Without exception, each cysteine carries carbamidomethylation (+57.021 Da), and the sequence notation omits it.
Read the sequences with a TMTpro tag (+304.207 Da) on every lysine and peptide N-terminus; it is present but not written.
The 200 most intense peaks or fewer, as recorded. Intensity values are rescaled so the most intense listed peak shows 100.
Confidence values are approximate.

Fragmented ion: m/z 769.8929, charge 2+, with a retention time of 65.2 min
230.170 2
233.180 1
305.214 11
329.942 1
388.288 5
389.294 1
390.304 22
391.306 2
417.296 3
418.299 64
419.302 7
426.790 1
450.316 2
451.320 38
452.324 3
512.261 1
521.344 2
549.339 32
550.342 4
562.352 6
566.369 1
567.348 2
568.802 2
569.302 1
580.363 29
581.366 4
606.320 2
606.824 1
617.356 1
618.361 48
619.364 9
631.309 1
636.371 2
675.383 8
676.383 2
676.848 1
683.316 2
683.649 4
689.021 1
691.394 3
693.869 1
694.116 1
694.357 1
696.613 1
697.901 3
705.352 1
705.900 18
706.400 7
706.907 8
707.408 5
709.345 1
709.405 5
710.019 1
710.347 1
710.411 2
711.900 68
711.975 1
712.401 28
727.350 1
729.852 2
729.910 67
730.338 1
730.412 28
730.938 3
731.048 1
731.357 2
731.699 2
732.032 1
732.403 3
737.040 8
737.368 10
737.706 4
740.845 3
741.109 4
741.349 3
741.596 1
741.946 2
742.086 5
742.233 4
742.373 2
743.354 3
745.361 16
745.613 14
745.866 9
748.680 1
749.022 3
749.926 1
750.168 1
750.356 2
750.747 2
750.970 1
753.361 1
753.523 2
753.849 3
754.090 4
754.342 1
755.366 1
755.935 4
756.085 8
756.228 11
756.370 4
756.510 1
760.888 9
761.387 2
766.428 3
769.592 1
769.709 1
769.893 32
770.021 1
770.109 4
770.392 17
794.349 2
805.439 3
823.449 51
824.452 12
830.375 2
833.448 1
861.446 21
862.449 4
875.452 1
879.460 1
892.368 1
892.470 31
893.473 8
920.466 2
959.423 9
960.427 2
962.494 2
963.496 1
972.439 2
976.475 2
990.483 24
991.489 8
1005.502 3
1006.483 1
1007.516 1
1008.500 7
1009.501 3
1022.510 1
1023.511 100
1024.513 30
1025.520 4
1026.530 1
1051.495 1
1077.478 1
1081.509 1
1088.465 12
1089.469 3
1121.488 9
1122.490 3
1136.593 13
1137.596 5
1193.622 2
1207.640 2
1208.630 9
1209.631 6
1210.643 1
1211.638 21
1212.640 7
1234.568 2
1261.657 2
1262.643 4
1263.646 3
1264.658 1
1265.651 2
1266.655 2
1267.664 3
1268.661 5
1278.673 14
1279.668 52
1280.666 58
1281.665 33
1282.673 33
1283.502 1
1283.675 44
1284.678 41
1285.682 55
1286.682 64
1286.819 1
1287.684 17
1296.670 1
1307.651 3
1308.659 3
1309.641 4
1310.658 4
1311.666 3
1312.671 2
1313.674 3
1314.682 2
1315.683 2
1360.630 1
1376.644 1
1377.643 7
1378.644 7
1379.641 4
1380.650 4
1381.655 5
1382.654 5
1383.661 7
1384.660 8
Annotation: {"1023.511": "y7-98", "418.299": "b1", "823.449": "y5", "618.361": "b3-98", "451.320": "y1", "769.893": "p^2", "549.339": "b2", "892.470": "y6-98", "1024.513": "y7-98+i", "580.363": "y2", "990.483": "b7-98", "390.304": "a1", "861.446": "b6-98", "770.392": "p^2+i", "1088.465": "b7", "824.452": "y5+i", "305.214": "whole tag", "959.423": "b6", "619.364": "b3-98+i", "1121.488": "y7", "760.888": "p-18^2", "893.473": "y6-98+i", "991.489": "b7-98+i", "675.383": "b4-98", "419.302": "b1+i", "562.352": "y2-18", "709.405": "y3", "862.449": "b6-98+i", "581.366": "y2+i", "550.342": "b2+i", "1025.520": "y7-98+2i", "732.403": "b5-98", "1089.469": "b7+i", "1122.490": "y7+i", "691.394": "y3-18", "766.428": "y4", "452.324": "y1+i", "805.439": "y5-18", "960.427": "b6+i", "521.344": "a2", "830.375": "b5", "761.387": "p-18^2+i", "972.439": "y6-18", "676.383": "b4-98+i", "710.411": "y3+i", "391.306": "a1+i", "512.261": "y7-98^2", "1026.530": "y7-98+3i"}
Best hit: IMS(+79.97)GGEEK
Confidence: 99%
Chemical formula: C50[13C]14H110N11[15N]4O23PS | Calculated mass: 1537.7708 Da | Bond coverage: 7 of 7 | Taxon: Plasmodium falciparum | Observed mass: 1537.771 Da | Order taken from the database: none

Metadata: Origin (species): Plasmodium falciparum 3D7. Sample conditions: strain: 3D7; material: schizonts; treatment: compound 2 for 2 h then washout for 15 min; extract: phosphopeptides (SMOAC TiO2 and Fe-NTA), high pH reversed-phase fraction; tmt mix: PKG-GFP control, pkg T695A and pkg T695E lines (rapamycin treated), 3 biological x 2 technical replicates; fraction: 4. Proteins were proteolysed with trypsin. The fragmentation method was CID, and the measurements were made on Orbitrap Eclipse.